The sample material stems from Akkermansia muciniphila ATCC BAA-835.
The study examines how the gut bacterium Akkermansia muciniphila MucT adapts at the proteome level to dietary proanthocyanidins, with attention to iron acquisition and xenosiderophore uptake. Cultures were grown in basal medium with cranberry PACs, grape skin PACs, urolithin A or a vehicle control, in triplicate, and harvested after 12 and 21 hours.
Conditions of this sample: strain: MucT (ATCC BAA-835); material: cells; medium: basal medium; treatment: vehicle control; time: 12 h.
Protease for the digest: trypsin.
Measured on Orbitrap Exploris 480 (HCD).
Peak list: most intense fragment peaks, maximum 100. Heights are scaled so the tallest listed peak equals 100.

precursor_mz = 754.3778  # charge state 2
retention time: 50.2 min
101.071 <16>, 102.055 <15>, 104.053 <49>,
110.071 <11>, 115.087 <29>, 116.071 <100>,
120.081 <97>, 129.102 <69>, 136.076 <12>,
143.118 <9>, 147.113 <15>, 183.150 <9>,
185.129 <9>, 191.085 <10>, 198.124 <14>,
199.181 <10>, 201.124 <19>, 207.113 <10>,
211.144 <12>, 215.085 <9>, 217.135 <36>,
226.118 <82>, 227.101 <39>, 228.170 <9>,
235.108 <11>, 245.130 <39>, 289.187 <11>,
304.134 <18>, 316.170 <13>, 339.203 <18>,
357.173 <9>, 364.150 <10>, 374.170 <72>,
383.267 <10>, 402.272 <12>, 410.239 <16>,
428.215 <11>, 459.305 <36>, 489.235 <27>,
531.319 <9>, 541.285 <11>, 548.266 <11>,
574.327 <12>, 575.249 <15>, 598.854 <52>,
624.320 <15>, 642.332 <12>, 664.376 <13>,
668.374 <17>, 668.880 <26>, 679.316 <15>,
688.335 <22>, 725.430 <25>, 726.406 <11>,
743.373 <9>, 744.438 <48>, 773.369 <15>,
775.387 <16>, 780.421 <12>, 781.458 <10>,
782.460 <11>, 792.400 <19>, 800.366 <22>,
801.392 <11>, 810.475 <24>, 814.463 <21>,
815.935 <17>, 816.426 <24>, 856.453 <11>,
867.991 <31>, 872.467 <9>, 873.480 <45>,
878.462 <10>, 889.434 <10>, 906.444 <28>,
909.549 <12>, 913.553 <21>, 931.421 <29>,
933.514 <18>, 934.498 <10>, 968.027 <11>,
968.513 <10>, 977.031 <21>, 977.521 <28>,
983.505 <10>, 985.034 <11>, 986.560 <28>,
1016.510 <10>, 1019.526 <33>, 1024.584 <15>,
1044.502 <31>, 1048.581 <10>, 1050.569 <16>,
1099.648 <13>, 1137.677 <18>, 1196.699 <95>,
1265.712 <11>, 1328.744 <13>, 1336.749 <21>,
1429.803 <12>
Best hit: MLAYEALNIPFEP (secure)
Elemental formula: C71H106N14O20S; From protein: AMP-dependent synthetase and ligase (Amuc_1720, B2UMI2); Precursor neutral mass: 1506.741 Da; Stretches of unproven order: M1-L2, Y4-A6, P10-E12
Identified fragments: 116.07 y1 | 489.24 y4 | 245.13 b2 | 316.17 b3 | 679.32 b6 | 792.40 b7 | 906.44 b8 | 1019.53 b9 | 227.10 y2-H2O | 374.17 y3-H2O | 217.14 a2 | 364.15 int(AYE) | 428.22 int(EALN) | 102.06 Imm-E | 104.05 Imm-M | 120.08 Imm-F | 136.08 Imm-Y
Apparently also in the isolation window: VKLISTDGVFSMDGIIAQLDKIHELAAK [z=4] - 147.11 y1 | 228.17 b2 | 289.19 y3 | 402.27 y4 | 531.32 y5 | 668.37 y6 | 781.46 y7 | 814.46 b8 | 909.55 y8 | 1024.58 y9